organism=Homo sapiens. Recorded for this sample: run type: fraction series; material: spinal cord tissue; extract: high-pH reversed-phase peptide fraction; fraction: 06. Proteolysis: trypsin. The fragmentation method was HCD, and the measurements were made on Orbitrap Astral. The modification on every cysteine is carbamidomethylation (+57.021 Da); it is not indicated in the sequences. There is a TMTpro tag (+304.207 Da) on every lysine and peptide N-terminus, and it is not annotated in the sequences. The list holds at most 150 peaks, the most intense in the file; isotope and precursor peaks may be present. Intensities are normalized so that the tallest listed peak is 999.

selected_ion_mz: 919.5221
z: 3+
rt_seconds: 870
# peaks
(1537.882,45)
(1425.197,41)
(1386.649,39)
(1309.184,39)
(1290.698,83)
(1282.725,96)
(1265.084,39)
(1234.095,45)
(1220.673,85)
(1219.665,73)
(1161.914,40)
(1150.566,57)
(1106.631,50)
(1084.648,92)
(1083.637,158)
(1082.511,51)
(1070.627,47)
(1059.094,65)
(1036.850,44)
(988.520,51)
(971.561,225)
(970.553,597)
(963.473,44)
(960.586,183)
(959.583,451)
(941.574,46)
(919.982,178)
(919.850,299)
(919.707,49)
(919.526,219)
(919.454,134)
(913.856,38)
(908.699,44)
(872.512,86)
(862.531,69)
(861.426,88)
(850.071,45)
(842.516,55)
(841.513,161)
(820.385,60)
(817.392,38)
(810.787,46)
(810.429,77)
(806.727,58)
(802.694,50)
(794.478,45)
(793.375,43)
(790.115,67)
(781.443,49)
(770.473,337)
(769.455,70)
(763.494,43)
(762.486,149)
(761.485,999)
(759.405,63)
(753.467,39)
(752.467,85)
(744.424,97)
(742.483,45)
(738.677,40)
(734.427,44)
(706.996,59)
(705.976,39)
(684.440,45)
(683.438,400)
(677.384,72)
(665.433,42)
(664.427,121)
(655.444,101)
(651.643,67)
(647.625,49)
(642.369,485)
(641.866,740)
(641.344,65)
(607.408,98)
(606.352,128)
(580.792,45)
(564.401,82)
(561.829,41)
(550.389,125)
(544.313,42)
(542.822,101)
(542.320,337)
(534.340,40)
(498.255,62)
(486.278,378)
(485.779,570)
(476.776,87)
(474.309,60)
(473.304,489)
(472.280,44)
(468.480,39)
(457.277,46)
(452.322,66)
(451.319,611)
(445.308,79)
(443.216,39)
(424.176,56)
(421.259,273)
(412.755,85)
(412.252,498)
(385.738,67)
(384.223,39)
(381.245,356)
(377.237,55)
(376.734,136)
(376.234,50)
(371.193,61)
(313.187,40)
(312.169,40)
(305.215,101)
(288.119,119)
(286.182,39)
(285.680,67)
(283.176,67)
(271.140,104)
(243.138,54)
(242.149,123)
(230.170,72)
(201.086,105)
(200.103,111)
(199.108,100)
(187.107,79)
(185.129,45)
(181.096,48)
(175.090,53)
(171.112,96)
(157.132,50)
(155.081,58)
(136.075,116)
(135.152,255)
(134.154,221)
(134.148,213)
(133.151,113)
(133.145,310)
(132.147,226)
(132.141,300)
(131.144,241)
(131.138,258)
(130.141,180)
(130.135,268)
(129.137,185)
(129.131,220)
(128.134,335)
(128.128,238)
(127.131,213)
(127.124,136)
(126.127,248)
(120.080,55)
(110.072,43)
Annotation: 451.319 y1 +K; 550.389 y2 +V; 607.408 y3 +G; 664.427 y4 +G; 761.485 y5 +P; 381.245 y5²⁺; 862.531 y6 +T; 959.583 y7 +P; 1219.665 y9 +ME; 1290.698 y10 +A; 473.304 b2 +PA; 683.438 b4 +PL; 770.473 b5 +S; 841.513 b6 +A; 970.553 b7 +E; 1083.637 b8 +L; 1282.725 b10 +QA; 1537.882 b13 +ALA; 941.574 y7-H2O; 1070.627 y8-H2O; 752.467 b5-H2O; 445.308 a2; 655.444 a4; 913.856 precursor-NH3³⁺; 919.526 precursor³⁺; 155.081 int(PG); 157.132 int(AL-CO); 171.112 int(PT-CO); 181.096 int(PT-H2O); 185.129 int(AL); 199.108 int(PT); 200.103 int(QA); 201.086 int(AE); 242.149 int(LQ); 271.140 int(QAA); 288.119 int(SAE); 313.187 int(LQA); 371.193 int(ELQ); 384.223 int(LQAA); 498.255 int(PLSAE); 305.215 whole tag; 126.127 tag reporter; 127.124 tag reporter; 127.131 tag reporter; 128.128 tag reporter; 128.134 tag reporter; 129.131 tag reporter; 129.137 tag reporter; 130.135 tag reporter; 130.141 tag reporter; 131.138 tag reporter; 131.144 tag reporter; 132.141 tag reporter; 132.147 tag reporter; 133.145 tag reporter; 133.151 tag reporter; 134.148 tag reporter; 134.154 tag reporter; 135.152 tag reporter; 452.322 y1 isotope; 474.309 b2 isotope; 665.433 y4 isotope; 684.440 b4 isotope; 753.467 b5-H2O isotope; 762.486 y5 isotope; 763.494 y5 2nd isotope; 842.516 b6 isotope; 960.586 y7 isotope; 971.561 b7 isotope; 1084.648 b8 isotope; 1220.673 y9 isotope
Rank 1: PAPLSAELQAALAMEPTPGGVK
Assignment confidence: high
Matched intensity: 61%
Protein: Diphosphomevalonate decarboxylase (MVD, P53602)
Location: 347-368
Taxon: Homo sapiens
Observed mass: 2755.544 Da
Order not shown by the fragments: P1-A2, P3-L4, Q9-A10, A11-L12, M14-E15